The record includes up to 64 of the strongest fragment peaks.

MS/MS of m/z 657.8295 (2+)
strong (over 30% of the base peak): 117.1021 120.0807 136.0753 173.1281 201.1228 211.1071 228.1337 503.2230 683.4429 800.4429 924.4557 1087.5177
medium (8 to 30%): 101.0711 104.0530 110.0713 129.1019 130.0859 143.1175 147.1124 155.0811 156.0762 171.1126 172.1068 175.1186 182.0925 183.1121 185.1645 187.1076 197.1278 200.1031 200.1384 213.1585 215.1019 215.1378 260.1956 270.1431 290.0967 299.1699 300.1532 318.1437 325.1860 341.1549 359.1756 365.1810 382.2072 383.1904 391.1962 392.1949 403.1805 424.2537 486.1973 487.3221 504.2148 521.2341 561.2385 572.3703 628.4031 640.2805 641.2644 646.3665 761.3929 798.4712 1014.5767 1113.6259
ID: VQYYDATIWR
Conf.: secure
Monoisotopic mass: 1313.6404 Da
Error: +3.0 ppm
Share of listed intensity explained: 28%
Bonds covered: 5 of 9
Neutral mass: 1313.644 Da
Residues the ladder does not order: V1-Q2, A6-W9
Peak labels:
228.1337  b2
1087.5177  y8
136.0753  Imm-Y
924.4557  y7
211.1071  b2-17
175.1186  y1
646.3665  y5
761.3929  y6
200.1384  a2
101.0711  Imm-Q
391.1962  b3

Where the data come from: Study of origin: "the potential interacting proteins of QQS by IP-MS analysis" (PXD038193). The sample originates from Arabidopsis thaliana. Experimental condition: material: anthers; time: flower stage 12-15; genotype: QQS overexpression (35S:QQS-GFP); extract: anti-GFP immunoprecipitation. Cleaved with trypsin. Run on LTQ, fragmented with HCD.